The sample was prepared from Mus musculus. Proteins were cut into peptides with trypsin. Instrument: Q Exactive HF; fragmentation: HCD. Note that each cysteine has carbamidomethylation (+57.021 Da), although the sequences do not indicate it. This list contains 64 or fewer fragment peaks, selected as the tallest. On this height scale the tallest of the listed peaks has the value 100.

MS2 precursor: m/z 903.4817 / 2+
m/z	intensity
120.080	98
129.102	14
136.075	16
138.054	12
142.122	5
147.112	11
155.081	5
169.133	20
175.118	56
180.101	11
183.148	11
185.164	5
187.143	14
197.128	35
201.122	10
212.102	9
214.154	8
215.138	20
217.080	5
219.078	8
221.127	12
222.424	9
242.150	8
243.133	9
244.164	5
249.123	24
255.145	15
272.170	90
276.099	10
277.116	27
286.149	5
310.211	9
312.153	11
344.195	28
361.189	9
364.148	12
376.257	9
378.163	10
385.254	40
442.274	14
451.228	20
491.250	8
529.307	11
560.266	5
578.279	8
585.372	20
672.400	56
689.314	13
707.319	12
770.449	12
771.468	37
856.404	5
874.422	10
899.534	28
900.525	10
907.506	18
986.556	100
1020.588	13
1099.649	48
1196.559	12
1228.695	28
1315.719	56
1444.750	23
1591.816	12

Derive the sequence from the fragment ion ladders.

The precursor appears at m/z 903.4817 with charge 2+; its neutral mass is 1804.949 Da.

y ladder, starting at 19.018 for water plus a proton, read from the C-terminus:
y1 175.118: +156.100 = R
y2 272.170: +97.052 = P
y3 385.254: +113.084 = L/I
y5 585.372: +200.118 = possibly L/I + S, or T + V (order not shown)
y6 672.400: +87.028 = S
y7 771.468: +99.068 = V
y8 899.534: +128.066 = Q
y9 986.556: +87.022 = S
y10 1099.649: +113.093 = L/I
y11 1228.695: +129.046 = E
y12 1315.719: +87.024 = S
y13 1444.750: +129.031 = E
y14 1591.816: +147.066 = F
Between the last y ion and the whole peptide (MH+): 214.14 = possibly L/I + T (order not shown)

b ions: N-terminus first, starting mass one proton (1.007):
b2 215.138: +214.131 = possibly L/I + T (order not shown)
b4 491.250: +276.112 = possibly E + F (order not shown)
b5 578.279: +87.029 = S
b6 707.319: +129.040 = E

Result: {214.131}FESELSQVS{200.118}LPR, incomplete where a mass is shown. L is written for L/I.

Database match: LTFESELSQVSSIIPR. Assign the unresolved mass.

214.131 = LT (calculated 214.132)
200.118 = SI (calculated 200.116)
Peptide mass: 1804.957 Da (calculated).

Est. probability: 99%
Identified fragments: 175.12 (y1), 272.17 (y2), 385.25 (y3), 585.37 (y5), 672.40 (y6), 771.47 (y7), 899.53 (y8), 986.56 (y9), 1099.65 (y10), 1228.70 (y11), 1315.72 (y12), 1444.75 (y13), 1591.82 (y14), 215.14 (b2), 491.25 (b4), 578.28 (b5), 707.32 (b6), 255.15 (y2-NH3), 197.13 (b2-H2O), 344.20 (b3-H2O), 560.27 (b5-H2O), 689.31 (b6-H2O), 187.14 (a2), 201.12 (internal-LS), 217.08 (internal-ES), 221.13 (internal-TF-CO), 243.13 (internal-EL), 249.12 (internal-TF), 277.12 (internal-FE), 364.15 (internal-FES), 378.16 (internal-TFE), 120.08 (imm. F)